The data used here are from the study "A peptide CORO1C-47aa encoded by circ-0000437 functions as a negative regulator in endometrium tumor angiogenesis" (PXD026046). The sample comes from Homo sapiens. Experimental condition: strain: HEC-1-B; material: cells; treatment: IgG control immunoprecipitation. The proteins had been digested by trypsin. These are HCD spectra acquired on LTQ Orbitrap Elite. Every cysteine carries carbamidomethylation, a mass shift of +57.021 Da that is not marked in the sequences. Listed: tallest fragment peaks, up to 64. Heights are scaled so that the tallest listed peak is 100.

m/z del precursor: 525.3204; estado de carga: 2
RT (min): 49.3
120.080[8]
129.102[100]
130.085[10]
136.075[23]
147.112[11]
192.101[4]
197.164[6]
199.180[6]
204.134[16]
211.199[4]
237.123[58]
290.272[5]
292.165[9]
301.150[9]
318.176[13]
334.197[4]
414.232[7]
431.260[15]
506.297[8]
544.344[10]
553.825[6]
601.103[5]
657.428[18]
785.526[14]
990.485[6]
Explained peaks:
- y1-H2O, 129.102
- y1-NH3, 130.085
- imm. Y, 136.075
- y1, 147.112
- y2, 204.134
- a2, 237.123
- int YK, 292.165
- y3-NH3, 301.150
- y3, 318.176
- y4-NH3, 414.232
- y4, 431.260
- b4, 506.297
- y5, 544.344
- y6, 657.428
- y7, 785.526
Best hit: TYKLILNGK
P(correct): 99%
Molecular formula: C49H84N12O13 | Theoretical neutral mass: 1048.6281 Da | Precursor mass error: -1.7 ppm | Bond coverage: 7 of 8 | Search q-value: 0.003 | From protein: Immunoglobulin G-binding protein G (spg, P06654) | Neutral mass: 1048.626 Da | Order not shown by the fragments: T1-Y2